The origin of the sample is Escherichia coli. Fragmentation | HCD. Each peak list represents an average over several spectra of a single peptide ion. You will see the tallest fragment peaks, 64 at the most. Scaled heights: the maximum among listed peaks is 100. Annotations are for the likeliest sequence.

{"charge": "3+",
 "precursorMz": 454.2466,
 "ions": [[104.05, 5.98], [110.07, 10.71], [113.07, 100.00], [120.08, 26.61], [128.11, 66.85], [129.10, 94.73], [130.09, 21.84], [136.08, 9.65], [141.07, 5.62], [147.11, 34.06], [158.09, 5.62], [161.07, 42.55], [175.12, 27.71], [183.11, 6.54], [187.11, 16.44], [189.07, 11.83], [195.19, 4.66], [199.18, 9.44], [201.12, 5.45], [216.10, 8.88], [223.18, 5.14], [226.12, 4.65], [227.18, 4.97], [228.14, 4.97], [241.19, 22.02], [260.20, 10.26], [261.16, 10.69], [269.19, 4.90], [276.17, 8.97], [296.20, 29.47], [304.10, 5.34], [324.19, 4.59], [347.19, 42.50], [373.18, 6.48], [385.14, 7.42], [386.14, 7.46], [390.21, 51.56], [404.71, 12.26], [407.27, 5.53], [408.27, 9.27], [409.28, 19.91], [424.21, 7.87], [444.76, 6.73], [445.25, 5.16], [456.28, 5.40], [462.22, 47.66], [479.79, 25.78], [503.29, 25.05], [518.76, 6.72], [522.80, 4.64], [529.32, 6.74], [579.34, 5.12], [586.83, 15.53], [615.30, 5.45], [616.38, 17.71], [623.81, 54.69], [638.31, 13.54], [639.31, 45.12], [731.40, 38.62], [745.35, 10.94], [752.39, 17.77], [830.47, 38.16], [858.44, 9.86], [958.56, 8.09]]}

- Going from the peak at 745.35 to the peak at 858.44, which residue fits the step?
  The difference is 113.09, which corresponds to leucine or isoleucine (L/I), residue mass 113.08.

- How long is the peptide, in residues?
  It contains 12 residues.

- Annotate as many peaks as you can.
  * 104.05 = imm. M
* 158.09 = y_1-17
* 161.07 = a_2
* 175.12 = y_1
* 189.07 = b_2
* 276.17 = y_2
* 304.10 = b_3
* 373.18 = b_7^2
* 390.21 = y_3
* 456.28 = KVDL internal
* 479.79 = y_8^2
* 503.29 = y_4
* 529.32 = y_9^2
* 586.83 = y_10^2
* 616.38 = y_5
* 731.40 = y_6
* 745.35 = b_7
* 830.47 = y_7
* 858.44 = b_8
* 958.56 = y_8

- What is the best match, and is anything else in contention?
  GMDVKVDLINTR [99%]

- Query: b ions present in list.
  b2, b3, b7 and b8.

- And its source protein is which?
  Soluble pyridine nucleotide transhydrogenase (sthA, P27306), residues 197 to 208.

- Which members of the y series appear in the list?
  y1, y2, y3, y4, y5, y6, y7, y8, y9 and y10.